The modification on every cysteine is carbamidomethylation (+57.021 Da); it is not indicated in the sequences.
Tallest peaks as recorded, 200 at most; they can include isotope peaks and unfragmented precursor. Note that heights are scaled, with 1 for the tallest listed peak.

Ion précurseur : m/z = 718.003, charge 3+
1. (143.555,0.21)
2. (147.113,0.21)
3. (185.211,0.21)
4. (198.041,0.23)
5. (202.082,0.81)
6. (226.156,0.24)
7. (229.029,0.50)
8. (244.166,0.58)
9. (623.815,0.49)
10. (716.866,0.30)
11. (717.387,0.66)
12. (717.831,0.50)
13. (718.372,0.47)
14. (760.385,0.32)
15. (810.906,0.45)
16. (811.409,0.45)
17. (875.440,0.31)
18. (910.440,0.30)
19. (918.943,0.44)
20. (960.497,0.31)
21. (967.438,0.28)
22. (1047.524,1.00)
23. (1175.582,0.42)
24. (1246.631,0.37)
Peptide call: SNNSETSSVAQSGSESKVEPK
Certainty: firm, 99%
Molecular formula: C85H142N26O39; Calculated monoisotopic mass: 2150.9927 Da; Explained intensity: 69%; Bond coverage: 11 of 20; Order taken from the database: S1-N2, S7-V9, G13-E19
Fragment assignments: 147.113 y1+, 202.082 b2+, 226.156 y2-H2O+, 244.166 y2+, 623.815 y12++, 760.385 y15++, 810.906 y16++, 811.409 y16++ iso1, 875.440 y17++, 910.440 y18-NH3++, 918.943 y18++, 960.497 y9+, 967.438 y19-NH3++, 1047.524 y10+, 1175.582 y11+, 1246.631 y12+

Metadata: Source species: Homo sapiens. Sample conditions: material: frontal cortex; clinical group: Alzheimer's disease. The protease used was trypsin. Fragmentation: HCD; instrument: Orbitrap Eclipse.